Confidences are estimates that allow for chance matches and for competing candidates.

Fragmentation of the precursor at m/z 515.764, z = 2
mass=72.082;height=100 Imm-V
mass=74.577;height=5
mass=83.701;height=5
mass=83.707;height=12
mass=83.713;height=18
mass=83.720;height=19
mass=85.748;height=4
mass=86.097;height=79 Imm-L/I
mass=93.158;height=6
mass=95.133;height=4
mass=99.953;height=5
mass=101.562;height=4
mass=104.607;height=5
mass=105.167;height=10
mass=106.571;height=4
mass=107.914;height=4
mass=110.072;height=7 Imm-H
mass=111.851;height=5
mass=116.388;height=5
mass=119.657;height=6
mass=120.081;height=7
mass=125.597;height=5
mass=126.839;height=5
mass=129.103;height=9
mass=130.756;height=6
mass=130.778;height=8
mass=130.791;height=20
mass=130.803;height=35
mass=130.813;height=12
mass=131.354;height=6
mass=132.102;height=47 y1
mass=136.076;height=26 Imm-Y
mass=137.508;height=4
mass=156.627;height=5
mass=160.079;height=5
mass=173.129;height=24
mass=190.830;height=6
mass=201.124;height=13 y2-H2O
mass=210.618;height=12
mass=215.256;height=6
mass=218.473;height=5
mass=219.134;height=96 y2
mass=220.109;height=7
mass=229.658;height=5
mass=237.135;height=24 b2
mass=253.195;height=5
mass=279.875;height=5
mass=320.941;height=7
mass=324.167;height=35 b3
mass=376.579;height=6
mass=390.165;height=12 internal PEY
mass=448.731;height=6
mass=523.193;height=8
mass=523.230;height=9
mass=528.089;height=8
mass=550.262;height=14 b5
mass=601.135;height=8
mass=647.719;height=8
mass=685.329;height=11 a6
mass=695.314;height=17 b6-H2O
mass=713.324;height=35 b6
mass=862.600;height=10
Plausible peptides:
1. VHSPEYVSL - 99%
Mods: none | Chemical formula: C47H71N11O15 | Matched intensity: 57% | Bond coverage: 6 of 8 | Species: Homo sapiens | Observed mass: 1029.513 Da

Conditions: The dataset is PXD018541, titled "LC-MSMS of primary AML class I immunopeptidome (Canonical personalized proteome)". Derived from Homo sapiens. Sample details: material: leukemic blasts; clinical group: acute myeloid leukemia; extract: MHC class I peptides. The samples were not digested with a protease. Note that the instrument was Q Exactive HF.